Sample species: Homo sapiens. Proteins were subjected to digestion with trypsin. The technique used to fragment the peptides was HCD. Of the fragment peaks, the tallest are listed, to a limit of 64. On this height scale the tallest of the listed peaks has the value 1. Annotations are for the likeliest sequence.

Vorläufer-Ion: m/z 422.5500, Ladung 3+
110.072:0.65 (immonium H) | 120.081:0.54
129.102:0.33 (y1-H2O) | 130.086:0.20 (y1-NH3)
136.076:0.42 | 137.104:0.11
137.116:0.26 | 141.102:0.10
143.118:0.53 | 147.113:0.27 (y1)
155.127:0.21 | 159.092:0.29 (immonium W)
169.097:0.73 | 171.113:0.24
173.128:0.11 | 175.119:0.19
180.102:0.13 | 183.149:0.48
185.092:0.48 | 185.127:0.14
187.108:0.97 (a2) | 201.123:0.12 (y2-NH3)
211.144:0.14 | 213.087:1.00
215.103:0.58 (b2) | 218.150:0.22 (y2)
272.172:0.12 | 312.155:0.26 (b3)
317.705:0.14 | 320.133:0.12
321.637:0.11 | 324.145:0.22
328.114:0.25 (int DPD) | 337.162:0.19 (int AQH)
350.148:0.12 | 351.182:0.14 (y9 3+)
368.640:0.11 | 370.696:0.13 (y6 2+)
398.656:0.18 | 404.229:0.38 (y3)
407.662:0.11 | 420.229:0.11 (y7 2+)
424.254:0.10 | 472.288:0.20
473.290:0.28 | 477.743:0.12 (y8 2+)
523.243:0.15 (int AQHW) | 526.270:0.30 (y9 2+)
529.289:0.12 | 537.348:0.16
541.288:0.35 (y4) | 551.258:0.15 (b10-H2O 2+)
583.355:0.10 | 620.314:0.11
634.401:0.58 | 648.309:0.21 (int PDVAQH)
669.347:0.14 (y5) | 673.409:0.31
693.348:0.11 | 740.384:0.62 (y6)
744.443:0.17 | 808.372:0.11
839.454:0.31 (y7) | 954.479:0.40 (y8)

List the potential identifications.
VDPDVAQHWAK [high]